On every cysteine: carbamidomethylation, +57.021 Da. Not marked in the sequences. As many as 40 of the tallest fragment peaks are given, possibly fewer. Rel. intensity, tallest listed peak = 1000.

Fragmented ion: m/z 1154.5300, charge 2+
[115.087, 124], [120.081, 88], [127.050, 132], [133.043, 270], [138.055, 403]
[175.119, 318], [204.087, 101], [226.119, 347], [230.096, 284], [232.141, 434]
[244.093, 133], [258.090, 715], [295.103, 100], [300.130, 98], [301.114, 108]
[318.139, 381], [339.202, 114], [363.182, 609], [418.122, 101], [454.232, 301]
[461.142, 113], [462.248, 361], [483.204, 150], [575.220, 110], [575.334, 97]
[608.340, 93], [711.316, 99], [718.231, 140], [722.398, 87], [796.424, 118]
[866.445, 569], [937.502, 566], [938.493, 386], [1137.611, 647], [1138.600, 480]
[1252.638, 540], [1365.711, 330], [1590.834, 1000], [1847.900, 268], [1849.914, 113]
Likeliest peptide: N(+0.98)GAGCPCPQLDSLAGSFLVMGR - confident, 99%
PTMs: deamidation on N1
Chemical formula: C96H154N28O32S3
Monoisotopic mass: 2307.0446 Da
Matched intensity: 77%
Source protein: Secreted frizzled-related protein 5 (SFRP5, Q5T4F7)
Stretches of unproven order: N1-A3, P6-C7, P8-Q9, S12-L13, G15-S16
Marked peaks:
120.081  immonium F
133.043  immonium C(cam)
175.119  y1
226.119  int PQ
230.096  int CP-CO
232.141  y2
244.093  b3
258.090  int CP
301.114  b4
339.202  int PQL
363.182  y3
418.122  int CPC
454.232  int PQLD
461.142  b5
462.248  y4
483.204  int PCPQ
575.334  y5
711.316  int PCPQLD
718.231  b7
722.398  y6
866.445  y8
937.502  y9
1137.611  y11
1252.638  y12
1365.711  y13
1590.834  y15
1847.900  y17

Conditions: Sampled organism(s): Homo sapiens. Sample details: material: ejaculated spermatozoa. Protease: trypsin. Ion dissociation was performed by HCD.